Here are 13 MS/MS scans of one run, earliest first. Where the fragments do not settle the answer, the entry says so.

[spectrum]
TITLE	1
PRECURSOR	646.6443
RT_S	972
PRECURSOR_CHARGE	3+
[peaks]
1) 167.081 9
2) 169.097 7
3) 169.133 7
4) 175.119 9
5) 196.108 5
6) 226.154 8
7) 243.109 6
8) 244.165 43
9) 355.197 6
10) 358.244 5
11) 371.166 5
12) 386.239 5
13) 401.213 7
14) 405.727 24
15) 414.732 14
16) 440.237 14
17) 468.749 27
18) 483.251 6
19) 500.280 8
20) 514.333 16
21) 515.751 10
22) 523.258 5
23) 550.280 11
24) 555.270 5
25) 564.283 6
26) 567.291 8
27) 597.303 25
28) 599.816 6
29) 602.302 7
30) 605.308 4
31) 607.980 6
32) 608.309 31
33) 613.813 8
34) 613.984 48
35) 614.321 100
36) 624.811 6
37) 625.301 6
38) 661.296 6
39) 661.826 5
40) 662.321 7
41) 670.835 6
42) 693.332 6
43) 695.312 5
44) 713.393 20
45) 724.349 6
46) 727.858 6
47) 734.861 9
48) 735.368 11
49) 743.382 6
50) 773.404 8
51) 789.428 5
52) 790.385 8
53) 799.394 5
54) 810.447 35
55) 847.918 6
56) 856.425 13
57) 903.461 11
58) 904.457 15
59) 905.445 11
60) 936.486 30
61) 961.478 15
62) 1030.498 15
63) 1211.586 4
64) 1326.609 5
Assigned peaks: 169.097: b(2)-NH3, 226.154: y(2)-H2O, 243.109: internal NQ, 244.165: y(2), 355.197: y(3)-NH3, 358.244: a(4), 371.166: internal NQQ, 386.239: b(4), 405.727: y(7)^2, 440.237: y(8)-H2O^2, 468.749: y(9)-H2O^2, 483.251: y(4)-NH3, 500.280: y(4), 514.333: b(5), 515.751: b(11)-H3PO4^2, 564.283: b(12)-H3PO4^2, 567.291: internal PVNQQ, 597.303: y(5)-NH3, 613.813: b(13)-H3PO4^2, 613.984: precursor-H3PO4^3, 614.321: y(5), 670.835: b(14)-H3PO4^2, 713.393: y(6), 727.858: y(14)-H3PO4^2, 734.861: b(15)-H3PO4^2, 735.368: b(15)-H3PO4^2 M+1, 810.447: y(7), 856.425: y(17)-H3PO4^2, 936.486: y(9)-H2O, 1030.498: b(11)-H3PO4, 1211.586: y(12)-H3PO4, 1326.609: y(13)-H3PO4
Interpretation: KGSLKN(deam)GS(ph)MGSPVNQQPK 0.90
Formula: C77H133N24O30PS
Calculated mass: 1936.9078 Da
Backbone bonds with an ion: 7 of 17
From protein: Protein FAM219A (Fam219a, Q9D772)
Taxon: Mus musculus

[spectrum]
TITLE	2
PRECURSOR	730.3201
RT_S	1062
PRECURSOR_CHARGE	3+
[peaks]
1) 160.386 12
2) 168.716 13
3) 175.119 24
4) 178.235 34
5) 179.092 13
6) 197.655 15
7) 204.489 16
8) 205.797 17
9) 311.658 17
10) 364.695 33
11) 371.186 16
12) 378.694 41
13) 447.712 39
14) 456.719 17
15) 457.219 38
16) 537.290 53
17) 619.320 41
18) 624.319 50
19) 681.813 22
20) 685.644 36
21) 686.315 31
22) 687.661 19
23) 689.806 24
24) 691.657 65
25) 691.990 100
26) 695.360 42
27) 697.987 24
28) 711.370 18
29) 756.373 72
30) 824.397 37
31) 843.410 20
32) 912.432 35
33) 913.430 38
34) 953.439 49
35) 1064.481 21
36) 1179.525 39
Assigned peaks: 175.119: y(1), 378.694: b(6)^2, 456.719: b(8)-H3PO4^2, 537.290: y(4), 619.320: b(5), 624.319: y(5), 695.360: y(6), 756.373: b(6), 824.397: y(7), 843.410: b(7), 912.432: b(8)-H3PO4, 913.430: b(8)-H3PO4 M+1, 953.439: y(8), 1064.481: y(9)-H2O, 1179.525: y(10)
Interpretation: FRVSEHSS(ph)PEEEASPHQR 0.95
Formula: C88H134N29O35P
Calculated mass: 2187.9335 Da
Backbone bonds with an ion: 10 of 17
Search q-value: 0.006
From protein: Protein phosphatase 1 regulatory subunit 1B (Ppp1r1b, Q60829)
Taxon: Mus musculus

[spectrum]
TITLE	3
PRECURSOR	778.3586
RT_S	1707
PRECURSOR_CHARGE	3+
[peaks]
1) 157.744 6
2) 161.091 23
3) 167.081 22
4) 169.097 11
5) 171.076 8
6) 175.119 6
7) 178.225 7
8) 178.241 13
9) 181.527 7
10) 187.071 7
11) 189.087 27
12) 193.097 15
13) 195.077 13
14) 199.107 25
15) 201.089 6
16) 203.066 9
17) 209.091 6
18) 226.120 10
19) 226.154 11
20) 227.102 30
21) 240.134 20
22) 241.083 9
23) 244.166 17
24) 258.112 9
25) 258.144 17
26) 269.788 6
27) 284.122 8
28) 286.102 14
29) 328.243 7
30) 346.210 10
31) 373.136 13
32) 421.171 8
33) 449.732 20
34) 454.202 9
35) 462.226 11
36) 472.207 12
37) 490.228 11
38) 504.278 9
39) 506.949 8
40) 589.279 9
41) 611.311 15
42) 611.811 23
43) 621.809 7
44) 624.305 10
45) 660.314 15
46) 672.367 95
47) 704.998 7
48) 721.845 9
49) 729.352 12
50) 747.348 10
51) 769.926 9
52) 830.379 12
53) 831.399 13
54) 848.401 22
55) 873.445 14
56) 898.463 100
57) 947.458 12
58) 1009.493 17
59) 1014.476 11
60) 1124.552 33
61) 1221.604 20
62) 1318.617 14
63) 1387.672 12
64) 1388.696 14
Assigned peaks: 161.091: a(2), 169.097: internal PA, 171.076: b(2)-H2O, 189.087: b(2), 199.107: internal TP, 203.066: internal SN(deam), 209.091: internal PE-H2O, 226.120: internal PAG, 227.102: internal PE, 258.144: y(2)-NH3, 286.102: b(3)-H2O, 346.210: y(3), 373.136: b(4)-H3PO4, 449.732: y(9)^2, 472.207: b(5)-H3PO4, 504.278: y(5), 611.311: y(12)^2, 672.367: y(7), 729.352: b(7)-H3PO4, 830.379: b(8)-H3PO4, 873.445: y(17)-H2O^2, 898.463: y(9), 1009.493: y(10)-H2O, 1014.476: b(10)-H3PO4, 1124.552: y(11), 1221.604: y(12), 1387.672: y(14)-H2O, 1388.696: y(14)-NH3
Interpretation: TSN(deam)S(ph)VEKTPSPPEPEPAGTAQK 0.90
Formula: C95H154N25O41P
Calculated mass: 2332.0472 Da
Backbone bonds with an ion: 7 of 21
From protein: Breast carcinoma-amplified sequence 1 homolog (Bcas1, Q80YN3)
Taxon: Mus musculus

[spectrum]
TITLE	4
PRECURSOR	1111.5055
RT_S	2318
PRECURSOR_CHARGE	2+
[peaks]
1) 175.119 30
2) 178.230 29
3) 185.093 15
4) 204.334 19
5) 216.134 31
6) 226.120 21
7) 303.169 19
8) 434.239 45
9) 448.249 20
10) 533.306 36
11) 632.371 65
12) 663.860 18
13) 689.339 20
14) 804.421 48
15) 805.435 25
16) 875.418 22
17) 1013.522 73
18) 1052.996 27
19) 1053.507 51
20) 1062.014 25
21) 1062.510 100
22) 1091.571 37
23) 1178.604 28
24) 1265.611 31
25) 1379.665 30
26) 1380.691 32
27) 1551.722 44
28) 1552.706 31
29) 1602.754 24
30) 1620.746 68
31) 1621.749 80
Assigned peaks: 175.119: y(1), 216.134: internal SK, 434.239: y(4), 533.306: y(5), 632.371: y(6), 804.421: y(8), 1062.014: precursor-H3PO4^2, 1062.510: precursor-H3PO4^2 M+1, 1091.571: y(11), 1178.604: y(12), 1265.611: y(13), 1379.665: y(14), 1551.722: y(16), 1620.746: y(17)-H3PO4, 1621.749: y(17)-H3PO4 M+1
Interpretation: LSSSKS(ph)GDNSSSSLGDVVTGTR picked at isotope +1 0.80 / LSSS(ph)KSGDNSSSSLGDVVTGTR picked at isotope +1 0.10
Localization is not certain.
From protein: Voltage-dependent L-type calcium channel subunit beta-1 (Cacnb1, Q8R3Z5)
Taxon: Mus musculus

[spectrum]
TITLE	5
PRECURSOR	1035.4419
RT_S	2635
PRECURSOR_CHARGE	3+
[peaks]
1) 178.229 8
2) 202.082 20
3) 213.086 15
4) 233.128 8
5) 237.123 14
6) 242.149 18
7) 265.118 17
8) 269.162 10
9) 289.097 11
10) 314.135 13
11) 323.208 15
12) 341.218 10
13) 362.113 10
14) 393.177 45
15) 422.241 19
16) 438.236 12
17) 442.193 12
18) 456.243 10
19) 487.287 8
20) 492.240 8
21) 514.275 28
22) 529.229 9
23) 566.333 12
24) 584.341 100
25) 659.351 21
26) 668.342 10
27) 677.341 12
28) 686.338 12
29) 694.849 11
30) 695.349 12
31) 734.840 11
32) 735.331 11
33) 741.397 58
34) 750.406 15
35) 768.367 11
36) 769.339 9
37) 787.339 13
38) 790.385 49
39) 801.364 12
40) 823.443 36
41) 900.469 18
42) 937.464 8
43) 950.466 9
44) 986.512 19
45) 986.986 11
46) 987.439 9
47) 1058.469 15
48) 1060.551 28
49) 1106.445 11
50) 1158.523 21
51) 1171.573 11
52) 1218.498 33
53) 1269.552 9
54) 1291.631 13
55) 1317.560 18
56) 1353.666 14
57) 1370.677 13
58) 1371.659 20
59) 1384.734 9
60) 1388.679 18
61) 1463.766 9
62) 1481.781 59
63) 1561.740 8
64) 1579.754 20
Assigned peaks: 202.082: b(3), 314.135: internal TDP, 323.208: internal PPK, 362.113: internal S(ph)PP, 438.236: internal PPKD, 442.193: internal PDTQ, 487.287: y(4), 566.333: y(5)-H2O, 584.341: y(5), 686.338: y(13)-NH3^2, 694.849: y(13)^2, 695.349: y(13)^2 M+1, 769.339: y(14)-H2O^2, 900.469: y(9), 1106.445: b(11), 1291.631: y(12), 1370.677: y(13)-H2O, 1371.659: y(13)-NH3, 1388.679: y(13)
Interpretation: GGSLGC(cam)QTETDPDTQS(ph)PPYMGATSPPKDK picked at isotope +2 0.80 / GGSLGC(cam)QTETDPDT(ph)QSPPYMGATSPPKDK picked at isotope +2 0.05
Localization is not certain.
From protein: Protein piccolo (Pclo, Q9QYX7)
Taxon: Mus musculus

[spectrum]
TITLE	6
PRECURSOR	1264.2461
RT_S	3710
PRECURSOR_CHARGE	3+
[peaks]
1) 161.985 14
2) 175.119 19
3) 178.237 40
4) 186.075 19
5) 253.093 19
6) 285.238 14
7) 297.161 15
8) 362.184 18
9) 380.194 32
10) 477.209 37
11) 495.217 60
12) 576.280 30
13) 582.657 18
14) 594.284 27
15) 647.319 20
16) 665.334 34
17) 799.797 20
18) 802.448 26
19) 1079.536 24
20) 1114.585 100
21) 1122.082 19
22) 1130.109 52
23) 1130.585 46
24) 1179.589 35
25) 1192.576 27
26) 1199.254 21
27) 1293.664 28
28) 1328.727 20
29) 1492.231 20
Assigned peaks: 175.119: y(1), 253.093: internal HD, 362.184: b(3)-H2O, 380.194: b(3), 477.209: b(4)-H2O, 495.217: b(4), 576.280: b(5)-H2O, 594.284: b(5), 647.319: b(6)-H2O, 665.334: b(6), 802.448: y(8), 1114.585: y(11), 1130.109: y(23)-H3PO4^2
Interpretation: EIHDVAGDGDSLGS(ph)PGPTRS(ph)PSLGNVPNTPASTISAR picked at isotope +1 0.30 / EIHDVAGDGDSLGS(ph)PGPTRSPS(ph)LGNVPNTPASTISAR picked at isotope +1 0.10 / EIHDVAGDGDS(ph)LGSPGPTRS(ph)PSLGNVPNTPASTISAR picked at isotope +1 0.10
Localization is not certain.

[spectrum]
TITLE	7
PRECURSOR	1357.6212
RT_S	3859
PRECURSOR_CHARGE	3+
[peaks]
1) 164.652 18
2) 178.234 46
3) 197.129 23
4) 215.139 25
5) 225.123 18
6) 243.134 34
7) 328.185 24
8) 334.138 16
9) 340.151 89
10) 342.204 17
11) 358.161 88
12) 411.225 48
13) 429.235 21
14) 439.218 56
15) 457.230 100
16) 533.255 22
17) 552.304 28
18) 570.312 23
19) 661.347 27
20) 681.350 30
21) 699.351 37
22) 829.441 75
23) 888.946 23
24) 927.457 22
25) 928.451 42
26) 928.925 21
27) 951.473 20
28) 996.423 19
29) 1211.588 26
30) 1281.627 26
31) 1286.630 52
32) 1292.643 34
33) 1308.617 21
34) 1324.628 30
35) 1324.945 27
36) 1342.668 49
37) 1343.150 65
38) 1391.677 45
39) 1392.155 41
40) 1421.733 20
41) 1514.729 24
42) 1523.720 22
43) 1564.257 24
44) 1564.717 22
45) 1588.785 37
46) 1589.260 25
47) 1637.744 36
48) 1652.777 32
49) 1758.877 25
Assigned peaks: 215.139: a(2), 225.123: b(2)-H2O, 243.134: b(2), 328.185: internal IDV, 334.138: internal EFG, 340.151: b(3)-H2O, 342.204: internal VLE, 358.161: b(3), 429.235: a(4), 439.218: b(4)-H2O, 457.230: b(4), 533.255: y(4), 552.304: b(5)-H2O, 570.312: b(5), 661.347: y(5), 681.350: b(6)-H2O, 699.351: b(6), 829.441: y(7), 928.451: y(17)-H3PO4^2, 996.423: y(8), 1281.627: y(12)-H3PO4, 1324.628: precursor-H3PO4^3, 1343.150: y(26)-H3PO4^2, 1391.677: y(27)-H3PO4^2
Interpretation: EIDVLEFGESAPAASKENSAAPS(ph)PGRPQSAS(ph)PAKEEQK picked at isotope +1 0.65 / EIDVLEFGESAPAASKENSAAPS(ph)PGRPQS(ph)ASPAKEEQK picked at isotope +1 0.10 / EIDVLEFGESAPAASKENSAAPSPGRPQS(ph)AS(ph)PAKEEQK picked at isotope +1 0.05
Localization is not certain.

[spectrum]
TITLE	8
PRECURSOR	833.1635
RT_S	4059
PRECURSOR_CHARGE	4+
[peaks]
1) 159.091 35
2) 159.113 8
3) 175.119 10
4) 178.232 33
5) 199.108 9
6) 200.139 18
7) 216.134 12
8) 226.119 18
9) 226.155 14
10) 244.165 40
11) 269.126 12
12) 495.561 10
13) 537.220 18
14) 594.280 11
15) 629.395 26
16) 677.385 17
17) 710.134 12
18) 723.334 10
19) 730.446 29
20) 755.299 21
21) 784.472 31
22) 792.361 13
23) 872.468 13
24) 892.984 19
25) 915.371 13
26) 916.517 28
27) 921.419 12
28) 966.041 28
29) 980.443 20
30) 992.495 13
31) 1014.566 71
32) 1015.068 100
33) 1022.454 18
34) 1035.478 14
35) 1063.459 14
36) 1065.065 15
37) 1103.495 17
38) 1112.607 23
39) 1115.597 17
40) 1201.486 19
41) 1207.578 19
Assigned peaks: 159.091: imm(W), 199.108: b(2)-NH3, 216.134: b(2), 226.155: y(2)-H2O, 244.165: y(2), 629.395: y(6), 730.446: y(7), 755.299: b(7), 916.517: y(8), 966.041: y(17)^2, 1014.566: y(18)^2, 1015.068: y(18)^2 M+1
Interpretation: SKSS(ph)PTSPTSC(cam)TPPPRPPVLEEWTSVAKPK picked at isotope +1 0.45 / SKSSPTS(ph)PTSC(cam)TPPPRPPVLEEWTSVAKPK picked at isotope +1 0.20 / SKS(ph)SPTSPTSC(cam)TPPPRPPVLEEWTSVAKPK picked at isotope +1 0.10
Localization is not certain.

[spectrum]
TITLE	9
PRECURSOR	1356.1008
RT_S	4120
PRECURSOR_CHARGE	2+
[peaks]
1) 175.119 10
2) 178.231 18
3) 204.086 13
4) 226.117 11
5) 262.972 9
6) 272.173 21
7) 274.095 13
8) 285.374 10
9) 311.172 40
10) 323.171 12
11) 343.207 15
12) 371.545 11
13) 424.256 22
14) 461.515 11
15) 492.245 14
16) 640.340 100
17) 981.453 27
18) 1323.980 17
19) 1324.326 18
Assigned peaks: 175.119: y(1), 272.173: y(2), 343.207: y(3), 492.245: b(5), 640.340: y(6), 981.453: y(9)
Interpretation: GAIYSIPISEDGGGGSST(ph)PEDPAEAPR picked at isotope +1 0.35 / GAIYSIPISEDGGGGSS(ph)TPEDPAEAPR picked at isotope +1 0.10 / GAIYSIPISEDGGGGS(ph)STPEDPAEAPR picked at isotope +1 0.10
Localization is not certain.

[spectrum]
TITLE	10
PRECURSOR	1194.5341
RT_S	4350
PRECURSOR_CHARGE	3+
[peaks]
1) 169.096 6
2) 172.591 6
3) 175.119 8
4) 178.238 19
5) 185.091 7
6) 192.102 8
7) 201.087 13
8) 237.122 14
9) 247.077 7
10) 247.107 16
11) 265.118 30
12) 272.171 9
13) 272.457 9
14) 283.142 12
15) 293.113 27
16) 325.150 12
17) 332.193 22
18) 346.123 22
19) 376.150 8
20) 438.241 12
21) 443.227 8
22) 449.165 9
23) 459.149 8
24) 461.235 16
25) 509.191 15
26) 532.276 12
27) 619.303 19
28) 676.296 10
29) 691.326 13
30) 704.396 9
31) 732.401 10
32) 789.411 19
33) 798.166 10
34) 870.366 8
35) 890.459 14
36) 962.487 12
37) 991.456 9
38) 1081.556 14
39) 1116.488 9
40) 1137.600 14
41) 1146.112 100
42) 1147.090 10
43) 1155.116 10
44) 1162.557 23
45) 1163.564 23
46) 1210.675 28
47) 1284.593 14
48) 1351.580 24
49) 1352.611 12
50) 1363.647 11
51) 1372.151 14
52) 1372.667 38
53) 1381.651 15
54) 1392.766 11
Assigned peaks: 237.122: a(2), 247.107: b(2)-H2O, 265.118: b(2), 332.193: y(4), 346.123: internal TED, 376.150: b(3)-H2O, 443.227: y(5)-H2O, 461.235: y(5), 509.191: b(4), 532.276: y(6), 619.303: y(7), 789.411: y(9), 890.459: y(10), 1162.557: y(13), 1163.564: y(13) M+1, 1372.151: y(28)-NH3^2
Interpretation: YTEDMT(ph)PTEQTPRGSMESLALSNATGLSAEGGAK picked at isotope +1 0.25 / YTEDMTPTEQT(ph)PRGSMESLALSNATGLSAEGGAK picked at isotope +1 0.25 / YTEDMTPTEQTPRGSMES(ph)LALSNATGLSAEGGAK picked at isotope +1 0.15 / YTEDMTPTEQTPRGS(ph)MESLALSNATGLSAEGGAK picked at isotope +1 0.10
Localization is not certain.

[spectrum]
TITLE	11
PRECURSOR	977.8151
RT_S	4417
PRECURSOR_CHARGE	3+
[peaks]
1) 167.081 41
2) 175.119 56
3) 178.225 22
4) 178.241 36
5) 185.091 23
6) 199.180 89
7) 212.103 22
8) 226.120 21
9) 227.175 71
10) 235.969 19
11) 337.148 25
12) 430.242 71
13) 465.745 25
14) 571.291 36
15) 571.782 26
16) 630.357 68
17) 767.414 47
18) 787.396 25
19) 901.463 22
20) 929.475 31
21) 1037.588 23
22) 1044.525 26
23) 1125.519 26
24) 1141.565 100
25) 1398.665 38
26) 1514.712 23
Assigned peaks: 167.081: internal PS-H2O, 175.119: y(1), 185.091: internal PS, 199.180: a(2), 212.103: internal PN, 227.175: b(2), 430.242: y(4), 465.745: y(8)^2, 571.291: y(10)^2, 630.357: y(6), 767.414: y(7), 1044.525: y(9), 1141.565: y(10), 1398.665: y(13)
Interpretation: LLLDPS(ph)STPTKALN(deam)GAEPNYHSLPSAR picked at isotope +1 0.85
Formula: C125H201N34O45P
Calculated mass: 2929.4223 Da
Backbone bonds with an ion: 9 of 26
From protein: Ragulator complex protein LAMTOR1 (Lamtor1, Q9CQ22)
Taxon: Mus musculus

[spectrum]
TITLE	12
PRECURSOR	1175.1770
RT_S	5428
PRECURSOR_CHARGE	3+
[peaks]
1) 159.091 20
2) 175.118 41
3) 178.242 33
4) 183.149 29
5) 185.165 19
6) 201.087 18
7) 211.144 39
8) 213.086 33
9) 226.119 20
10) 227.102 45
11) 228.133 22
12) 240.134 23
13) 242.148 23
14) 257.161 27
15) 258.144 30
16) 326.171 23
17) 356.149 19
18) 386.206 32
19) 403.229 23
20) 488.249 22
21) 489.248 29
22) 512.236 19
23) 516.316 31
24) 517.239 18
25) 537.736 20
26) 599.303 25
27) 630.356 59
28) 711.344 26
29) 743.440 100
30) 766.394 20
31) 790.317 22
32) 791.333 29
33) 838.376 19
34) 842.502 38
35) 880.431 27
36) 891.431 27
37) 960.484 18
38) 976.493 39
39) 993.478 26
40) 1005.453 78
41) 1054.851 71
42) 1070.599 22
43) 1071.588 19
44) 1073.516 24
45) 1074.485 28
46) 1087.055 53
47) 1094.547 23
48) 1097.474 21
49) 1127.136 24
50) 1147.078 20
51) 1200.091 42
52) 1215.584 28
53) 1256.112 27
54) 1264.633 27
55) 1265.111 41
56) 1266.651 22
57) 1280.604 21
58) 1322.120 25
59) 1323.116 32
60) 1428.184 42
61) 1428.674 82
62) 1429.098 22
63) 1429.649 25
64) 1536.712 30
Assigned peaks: 257.161: y(2)-H2O, 258.144: y(2)-NH3, 326.171: internal PDL, 386.206: y(3)-NH3, 403.229: y(3), 512.236: internal PDLGE, 516.316: y(4), 630.356: y(5), 743.440: y(6), 842.502: y(7), 1005.453: b(9), 1215.584: b(11)
Interpretation: KSPDLGEYDPLTQADS(ph)DES(ph)EDDLVLNLQQK picked at isotope +1 0.45 / KSPDLGEYDPLT(ph)QADSDES(ph)EDDLVLNLQQK picked at isotope +1 0.30 / KSPDLGEYDPLT(ph)QADS(ph)DESEDDLVLNLQQK picked at isotope +1 0.15
Localization is not certain.
From protein: Protein FAM234B (Fam234b, Q8BYI8)
Taxon: Mus musculus

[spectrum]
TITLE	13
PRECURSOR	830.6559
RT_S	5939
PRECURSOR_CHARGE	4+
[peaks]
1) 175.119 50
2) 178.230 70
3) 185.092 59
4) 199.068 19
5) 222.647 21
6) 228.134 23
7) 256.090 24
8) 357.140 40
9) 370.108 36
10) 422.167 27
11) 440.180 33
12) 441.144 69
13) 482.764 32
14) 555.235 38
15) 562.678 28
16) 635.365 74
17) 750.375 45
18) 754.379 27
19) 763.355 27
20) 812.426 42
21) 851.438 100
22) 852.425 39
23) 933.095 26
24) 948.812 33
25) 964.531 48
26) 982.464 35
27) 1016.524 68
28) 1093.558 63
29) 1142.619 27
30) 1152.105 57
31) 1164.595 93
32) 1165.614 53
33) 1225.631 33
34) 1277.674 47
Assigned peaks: 175.119: y(1), 256.090: b(3)-H2O, 357.140: b(4)-H2O, 482.764: y(8)^2, 635.365: y(5), 750.375: y(6), 851.438: y(7), 964.531: y(8), 1093.558: y(9), 1142.619: y(21)-H2O^2, 1164.595: y(10), 1277.674: y(11)
Interpretation: N(deam)GTTTAC(cam)YFGTIHTDSSLILAEITDKFGQR picked at isotope +1 0.90
Formula: C144H224N38O50S
Calculated mass: 3317.5874 Da
Backbone bonds with an ion: 8 of 29

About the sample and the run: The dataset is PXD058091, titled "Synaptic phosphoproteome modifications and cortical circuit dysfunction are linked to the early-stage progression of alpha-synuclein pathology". The sample was prepared from Mus musculus. Conditions of this sample: strain: C57; material: sensorimotor cortex homogenate; treatment: alpha-synuclein preformed fibrils; time: 3 months post-injection; extract: phosphopeptide enrichment (PolyMAC). Protein cleavage by trypsin. The peptide ions were fragmented by HCD; the mass spectrometer was Orbitrap Fusion Lumos.